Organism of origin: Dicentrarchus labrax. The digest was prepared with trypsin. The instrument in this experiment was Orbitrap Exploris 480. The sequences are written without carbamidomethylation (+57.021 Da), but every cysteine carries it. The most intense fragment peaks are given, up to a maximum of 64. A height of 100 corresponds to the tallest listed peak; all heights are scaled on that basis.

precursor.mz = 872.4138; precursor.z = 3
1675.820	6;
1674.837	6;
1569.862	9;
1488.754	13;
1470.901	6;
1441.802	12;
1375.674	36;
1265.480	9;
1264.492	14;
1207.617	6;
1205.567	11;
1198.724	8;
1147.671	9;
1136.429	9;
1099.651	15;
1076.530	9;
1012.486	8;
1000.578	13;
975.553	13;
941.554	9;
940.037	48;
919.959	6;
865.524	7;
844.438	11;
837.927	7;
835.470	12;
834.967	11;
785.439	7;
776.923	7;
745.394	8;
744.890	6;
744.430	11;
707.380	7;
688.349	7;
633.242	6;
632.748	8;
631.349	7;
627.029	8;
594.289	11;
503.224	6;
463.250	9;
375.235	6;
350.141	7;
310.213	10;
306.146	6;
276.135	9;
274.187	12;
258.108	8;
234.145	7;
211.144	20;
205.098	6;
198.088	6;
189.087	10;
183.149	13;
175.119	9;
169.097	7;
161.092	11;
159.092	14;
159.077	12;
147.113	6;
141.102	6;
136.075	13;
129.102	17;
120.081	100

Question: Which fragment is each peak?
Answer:
- y1+ +K, 147.113
- y2+ +S, 234.145
- y4+ +TQ, 463.250
- y5+ +M, 594.289
- y6+ +L, 707.380
- y7+ +H, 844.438
- y9+ +TM, 1076.530
- y10+ +E, 1205.567
- y12+ +GL, 1375.674
- y12++, 688.349
- y13+ +L, 1488.754
- y13++, 744.890
- y14+ +W, 1674.837
- y14++, 837.927
- y17++ +GEY, 1012.486
- b2+ +TG, 159.077
- b3+ +F, 306.146
- y1-H2O+, 129.102
- b6-H2O+, 503.224
- int. GF, 205.098
- int. AGE, 258.108
- F immonium, 120.081
- Y immonium, 136.075
- W immonium, 159.092
- y13++ iso1, 745.394

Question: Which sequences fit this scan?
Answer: TGFGSAAGEYWLGLETMHLMTQSK
Reliability: 99%

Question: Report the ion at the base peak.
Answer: m/z 120.081 is F immonium: the immonium ion of phenylalanine.

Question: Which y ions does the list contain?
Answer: y1, y2, y4, y5, y6, y7, y9, y10, y12, y13, y14 and y17.